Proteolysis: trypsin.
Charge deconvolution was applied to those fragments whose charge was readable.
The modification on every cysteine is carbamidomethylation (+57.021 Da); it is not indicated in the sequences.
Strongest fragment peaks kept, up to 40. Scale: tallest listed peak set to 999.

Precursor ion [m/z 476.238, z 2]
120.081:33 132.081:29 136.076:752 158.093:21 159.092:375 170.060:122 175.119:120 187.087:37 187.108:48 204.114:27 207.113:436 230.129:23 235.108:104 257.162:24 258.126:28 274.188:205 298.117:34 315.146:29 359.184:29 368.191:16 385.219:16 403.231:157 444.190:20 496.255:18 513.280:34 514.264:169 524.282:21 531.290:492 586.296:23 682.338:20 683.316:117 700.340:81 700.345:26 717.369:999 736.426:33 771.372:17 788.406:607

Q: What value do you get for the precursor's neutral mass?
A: Taking the proton mass 1.00728 off the m/z and then multiplying by 2 gives 950.461 Da.

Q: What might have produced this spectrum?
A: YAWQEVR (confidence 0.99)

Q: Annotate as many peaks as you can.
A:
717.369 → y5
136.076 → Y immonium
788.406 → y6
531.290 → y4
207.113 → a2
159.092 → W immonium
274.188 → y2
514.264 → y4-NH3
403.231 → y3
175.119 → y1
235.108 → b2
700.340 → y5-NH3
513.280 → y4-H2O
315.146 → WQ internal
258.126 → AW internal
257.162 → y2-NH3
230.129 → AW-CO internal
158.093 → y1-NH3
444.190 → WQE internal
385.219 → y3-H2O

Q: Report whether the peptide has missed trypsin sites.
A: Count: 0.

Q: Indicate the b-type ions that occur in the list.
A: b2.

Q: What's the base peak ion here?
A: Ion y5 is the peak at m/z 717.369: the last 5 residues (WQEVR), charge 1+.

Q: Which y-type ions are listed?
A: y1, y2, y3, y4, y5 and y6.